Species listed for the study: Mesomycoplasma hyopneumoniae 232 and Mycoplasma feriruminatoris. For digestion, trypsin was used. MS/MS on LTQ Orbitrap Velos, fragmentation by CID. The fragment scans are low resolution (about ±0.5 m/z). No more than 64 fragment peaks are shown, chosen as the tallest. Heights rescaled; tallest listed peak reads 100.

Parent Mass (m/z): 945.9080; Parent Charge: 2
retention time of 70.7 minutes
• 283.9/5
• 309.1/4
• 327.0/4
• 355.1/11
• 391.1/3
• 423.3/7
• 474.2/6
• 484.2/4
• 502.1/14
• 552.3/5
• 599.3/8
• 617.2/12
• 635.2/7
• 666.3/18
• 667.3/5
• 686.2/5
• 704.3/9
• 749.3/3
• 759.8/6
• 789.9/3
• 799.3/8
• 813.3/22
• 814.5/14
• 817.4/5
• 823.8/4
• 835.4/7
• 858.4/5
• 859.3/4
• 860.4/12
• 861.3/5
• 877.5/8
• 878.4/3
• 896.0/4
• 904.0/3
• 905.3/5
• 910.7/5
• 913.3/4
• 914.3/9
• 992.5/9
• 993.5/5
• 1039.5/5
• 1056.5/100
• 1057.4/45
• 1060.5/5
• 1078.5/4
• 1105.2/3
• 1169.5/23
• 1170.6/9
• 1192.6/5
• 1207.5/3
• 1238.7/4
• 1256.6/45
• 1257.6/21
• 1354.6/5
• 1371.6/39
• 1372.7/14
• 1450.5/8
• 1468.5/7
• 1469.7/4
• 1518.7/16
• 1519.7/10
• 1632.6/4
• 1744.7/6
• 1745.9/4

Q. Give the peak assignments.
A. 423.3: y3; 552.3: y4; 666.3: y5; 813.3: y6; 1056.5: y8; 1169.5: y9; 1256.6: y10; 1371.6: y11; 686.2: y11²⁺; 1518.7: y12; 759.8: y12²⁺; 635.2: b6; 835.4: b8; 1078.5: b10; 1468.5: b13; 1039.5: y8-NH3; 1238.7: y10-H2O; 1354.6: y11-NH3; 355.1: b4-H2O; 502.1: b5-H2O; 617.2: b6-H2O; 704.3: b7-H2O; 817.4: b8-H2O; 1060.5: b10-H2O; 1207.5: b11-H2O; 1450.5: b13-H2O; 667.3: y5 M+1; 814.5: y6 M+1; 1057.4: y8 M+1; 1170.6: y9 M+1; 1257.6: y10 M+1; 1372.7: y11 M+1; 1469.7: b13 M+1; 1519.7: y12 M+1

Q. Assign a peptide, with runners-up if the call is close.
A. EDGAFDSIDQM(ox)NEYLK
Conf.: confident, 99%

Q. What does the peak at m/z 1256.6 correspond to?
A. m/z 1256.6 represents y10, namely the last 10 residues (SIDQMNEYLK), charge 1+.

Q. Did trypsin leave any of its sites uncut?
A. Missed cleavages: none.

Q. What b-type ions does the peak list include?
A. b6, b8, b10 and b13.